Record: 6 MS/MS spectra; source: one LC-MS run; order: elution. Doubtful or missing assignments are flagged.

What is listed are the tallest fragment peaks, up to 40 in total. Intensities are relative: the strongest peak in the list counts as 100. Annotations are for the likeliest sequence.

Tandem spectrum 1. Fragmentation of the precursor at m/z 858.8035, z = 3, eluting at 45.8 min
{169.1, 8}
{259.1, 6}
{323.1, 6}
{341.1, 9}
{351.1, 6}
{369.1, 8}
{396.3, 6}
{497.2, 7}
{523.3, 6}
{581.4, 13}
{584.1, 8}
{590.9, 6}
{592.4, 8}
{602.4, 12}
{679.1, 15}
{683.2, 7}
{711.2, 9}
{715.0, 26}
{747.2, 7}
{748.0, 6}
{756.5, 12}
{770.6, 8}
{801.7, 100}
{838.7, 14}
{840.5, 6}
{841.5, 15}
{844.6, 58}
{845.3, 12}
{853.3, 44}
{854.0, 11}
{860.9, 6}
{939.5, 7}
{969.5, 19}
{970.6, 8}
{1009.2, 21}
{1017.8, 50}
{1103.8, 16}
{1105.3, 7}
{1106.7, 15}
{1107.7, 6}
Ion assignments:
ion	m/z
a3	341.1
b3-H2O	351.1
b3	369.1
b5-H2O	523.3
y12²⁺	581.4
y21³⁺	679.1
y25³⁺	801.7
b19²⁺	939.5
y20²⁺	969.5
y21²⁺	1017.8
y23²⁺	1103.8
Proposed sequence: (+43.01)-EPVTAPPPRPASVAPAPTPAARPAGR
Chance of being right: 0.30
Alternative assignments: something else, probability 0.70

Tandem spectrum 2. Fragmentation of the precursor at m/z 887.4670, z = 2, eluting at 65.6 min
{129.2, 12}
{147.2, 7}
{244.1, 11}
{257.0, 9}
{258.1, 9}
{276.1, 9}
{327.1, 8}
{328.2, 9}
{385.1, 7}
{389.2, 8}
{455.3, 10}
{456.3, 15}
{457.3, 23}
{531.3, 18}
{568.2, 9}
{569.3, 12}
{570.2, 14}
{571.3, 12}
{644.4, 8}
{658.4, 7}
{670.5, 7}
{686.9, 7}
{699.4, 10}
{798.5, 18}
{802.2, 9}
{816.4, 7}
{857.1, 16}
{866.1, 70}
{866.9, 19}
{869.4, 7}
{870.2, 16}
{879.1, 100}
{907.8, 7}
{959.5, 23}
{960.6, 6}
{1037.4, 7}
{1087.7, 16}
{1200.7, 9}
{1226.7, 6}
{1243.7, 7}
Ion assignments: -
Proposed sequence: unidentified

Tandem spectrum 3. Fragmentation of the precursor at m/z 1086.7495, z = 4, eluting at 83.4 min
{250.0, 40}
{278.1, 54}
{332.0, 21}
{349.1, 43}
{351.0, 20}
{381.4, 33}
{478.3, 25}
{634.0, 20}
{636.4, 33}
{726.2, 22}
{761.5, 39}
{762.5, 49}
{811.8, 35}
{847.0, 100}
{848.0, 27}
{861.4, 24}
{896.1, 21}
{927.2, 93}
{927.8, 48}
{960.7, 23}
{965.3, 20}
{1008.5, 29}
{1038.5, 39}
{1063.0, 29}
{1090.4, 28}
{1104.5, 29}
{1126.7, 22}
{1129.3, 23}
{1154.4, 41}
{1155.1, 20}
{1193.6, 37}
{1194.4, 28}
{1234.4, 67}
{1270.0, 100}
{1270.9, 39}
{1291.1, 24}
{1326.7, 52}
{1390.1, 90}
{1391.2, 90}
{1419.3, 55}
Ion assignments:
ion	m/z
y6²⁺	381.4
y6	761.5
b16²⁺ or y22³⁺	847.0
y15²⁺	896.1
y27³⁺	1008.5
y18²⁺	1038.5
y20²⁺ or b22-H2O²⁺	1154.4
b11	1193.6
b11 iso1	1194.4
y21²⁺	1234.4
y22²⁺	1270.0
y23²⁺	1326.7
y25²⁺	1419.3
Proposed sequence: EGIC(+57.02)GSC(+57.02)AMNIEGQNALAC(+57.02)TMGIDEC(+57.02)KTPDN(+0.98)ALPFLTRK
Chance of being right: 0.55
Alternative assignments: EGIC(+57.02)GSC(+57.02)AMNIEGQNALAC(+57.02)TMGIDEC(+57.02)KTPDNALPFLTRK isolated at M+1, probability 0.10; something else, probability 0.35

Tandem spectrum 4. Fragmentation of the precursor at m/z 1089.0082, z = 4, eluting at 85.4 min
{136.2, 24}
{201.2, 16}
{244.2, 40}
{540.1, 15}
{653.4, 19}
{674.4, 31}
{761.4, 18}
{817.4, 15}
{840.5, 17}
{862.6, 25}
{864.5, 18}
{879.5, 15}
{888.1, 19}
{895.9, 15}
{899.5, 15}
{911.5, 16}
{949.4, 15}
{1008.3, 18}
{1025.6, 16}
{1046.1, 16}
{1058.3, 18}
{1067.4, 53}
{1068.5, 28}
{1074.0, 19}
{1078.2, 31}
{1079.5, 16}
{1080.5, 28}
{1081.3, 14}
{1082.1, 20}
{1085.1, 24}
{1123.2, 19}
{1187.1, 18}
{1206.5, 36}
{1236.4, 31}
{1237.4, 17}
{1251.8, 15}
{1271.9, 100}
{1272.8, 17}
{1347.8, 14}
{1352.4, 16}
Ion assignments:
ion	m/z
immonium Y	136.2
y2	244.2
b11²⁺	653.4
y7	674.4
y8	761.4
y9	862.6
b8	949.4
y10	1025.6
y21²⁺	1123.2
b10	1206.5
y12	1251.8
y24²⁺	1271.9
Proposed sequence: DVYYHEAAEQVTDEC(+57.02)PAEAVEAEHPLFILYTSGSTGQPK isolated at M+1
Chance of being right: 0.90
Mods: carbamidomethylation on C15
Chemical formula: C192H283N47O67S
Backbone bonds with an ion: 11 of 38

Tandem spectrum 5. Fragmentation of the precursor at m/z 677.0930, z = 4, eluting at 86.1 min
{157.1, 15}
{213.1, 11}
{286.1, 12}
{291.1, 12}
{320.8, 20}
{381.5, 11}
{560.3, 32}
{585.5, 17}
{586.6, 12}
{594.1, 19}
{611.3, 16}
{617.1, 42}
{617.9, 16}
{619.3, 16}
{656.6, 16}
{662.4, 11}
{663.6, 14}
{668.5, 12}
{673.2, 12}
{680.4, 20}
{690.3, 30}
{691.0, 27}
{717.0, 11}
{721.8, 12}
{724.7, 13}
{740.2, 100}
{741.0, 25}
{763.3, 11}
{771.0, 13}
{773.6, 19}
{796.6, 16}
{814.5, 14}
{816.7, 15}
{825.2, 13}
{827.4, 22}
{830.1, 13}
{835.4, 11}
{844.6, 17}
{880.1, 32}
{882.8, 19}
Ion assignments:
ion	m/z
y1-H2O	157.1
a3	286.1
y9²⁺	560.3
y10²⁺	617.1
b6-H2O	680.4
y11²⁺	690.3
y12²⁺	740.2
y13²⁺	796.6
y14²⁺	825.2
b7	827.4
b22³⁺	844.6
y15²⁺	882.8
Proposed sequence: EAIREVEDN(+0.98)GIVFLDEIDKIC(+57.02)AR
Chance of being right: 0.85
Alternative assignments: something else, probability 0.15
Mods: deamidation on N9 and carbamidomethylation on C21
Chemical formula: C116H189N31O41S
Backbone bonds with an ion: 9 of 22

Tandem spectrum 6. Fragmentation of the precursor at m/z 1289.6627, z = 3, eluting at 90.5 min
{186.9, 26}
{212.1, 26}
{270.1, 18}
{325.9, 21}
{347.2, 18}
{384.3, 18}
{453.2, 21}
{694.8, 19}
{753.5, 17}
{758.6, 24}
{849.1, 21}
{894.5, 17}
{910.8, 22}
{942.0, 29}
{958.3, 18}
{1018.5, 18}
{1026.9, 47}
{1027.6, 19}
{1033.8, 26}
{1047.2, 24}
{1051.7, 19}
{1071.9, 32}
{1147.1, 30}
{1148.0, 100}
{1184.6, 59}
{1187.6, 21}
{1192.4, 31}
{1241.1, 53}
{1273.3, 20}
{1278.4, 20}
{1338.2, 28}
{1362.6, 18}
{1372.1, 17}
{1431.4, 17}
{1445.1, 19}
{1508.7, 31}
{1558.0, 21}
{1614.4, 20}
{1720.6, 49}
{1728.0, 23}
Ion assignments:
ion	m/z
b2	186.9
y3	347.2
y25³⁺	849.1
y20²⁺	1047.2
y23²⁺	1187.6
b23²⁺	1192.4
y25²⁺	1273.3
b13-NH3	1362.6
y28²⁺	1445.1
y29²⁺	1508.7
y33²⁺	1720.6
Proposed sequence: DALQPNLVQTLEGNPALIHGGPFAN(+0.98)IAHGC(+57.02)NSVIATR
Chance of being right: 0.25
Alternative assignments: DALQPNLVQTLEGNPALIHGGPFANIAHGC(+57.02)N(+0.98)SVIATR, probability 0.15; something else, probability 0.60

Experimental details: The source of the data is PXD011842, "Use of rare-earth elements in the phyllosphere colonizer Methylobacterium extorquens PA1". The sample was sourced from Methylorubrum extorquens PA1. Sample details: strain: PA1; material: bacterial cells. Peptides were produced with trypsin as the protease. Measured on Orbitrap Fusion (HCD). Low-resolution MS/MS; allow 0.5 m/z on fragment masses.